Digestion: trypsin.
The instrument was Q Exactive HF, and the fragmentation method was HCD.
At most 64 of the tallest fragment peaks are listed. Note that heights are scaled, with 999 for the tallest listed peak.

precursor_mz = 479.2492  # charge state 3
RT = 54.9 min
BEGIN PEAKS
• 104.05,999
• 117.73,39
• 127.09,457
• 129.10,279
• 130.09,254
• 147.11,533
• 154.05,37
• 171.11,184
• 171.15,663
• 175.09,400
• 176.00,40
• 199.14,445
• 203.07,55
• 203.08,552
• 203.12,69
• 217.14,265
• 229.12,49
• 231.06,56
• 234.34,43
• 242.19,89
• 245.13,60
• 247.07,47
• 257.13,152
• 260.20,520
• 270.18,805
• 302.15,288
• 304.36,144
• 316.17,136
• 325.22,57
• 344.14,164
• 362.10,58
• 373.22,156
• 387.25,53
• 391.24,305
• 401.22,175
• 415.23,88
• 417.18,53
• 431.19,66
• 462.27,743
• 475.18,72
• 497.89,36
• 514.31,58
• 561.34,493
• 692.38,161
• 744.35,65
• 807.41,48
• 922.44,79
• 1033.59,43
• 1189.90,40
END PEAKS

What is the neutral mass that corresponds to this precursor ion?
1434.726 Da = 3 × (m/z − 1.00728).

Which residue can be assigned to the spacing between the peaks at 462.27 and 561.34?
They sit 99.07 apart, and that matches valine (V) (residue mass 99.07).

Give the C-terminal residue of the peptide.
It is lysine (K).

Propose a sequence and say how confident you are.
VVAMIDDMVAMLK [very strong]

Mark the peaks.
104.05 [M immonium] | 270.18 [b3] | 462.27 [y4] | 171.15 [a2] | 203.08 [internal AM] | 147.11 [y1] | 260.20 [y2] | 561.34 [y5] | 199.14 [b2] | 175.09 [internal AM-CO] | 391.24 [y3] | 302.15 [internal VAM] | 129.10 [y1-H2O] | 217.14 [internal MI-CO] | 130.09 [y1-NH3] | 171.11 [internal VA] | 401.22 [b4] | 344.14 [internal IDD] | 692.38 [y6] | 373.22 [y3-H2O] | 316.17 [internal AMI] | 242.19 [a3] | 415.23 [internal VAMI] | 922.44 [y8] | 475.18 [internal MIDD] | 431.19 [internal AMID] | 245.13 [internal MI] | 514.31 [b5] | 362.10 [internal DDM] | 231.06 [internal DD] | 203.07 [internal DD-CO] | 417.18 [internal DMVA] | 229.12 [internal ID] | 807.41 [y7] | 247.07 [internal DM]

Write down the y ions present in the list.
y1, y2, y3, y4, y5, y6, y7 and y8.

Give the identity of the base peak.
What appears at m/z 104.05 is M immonium, namely the immonium ion of methionine.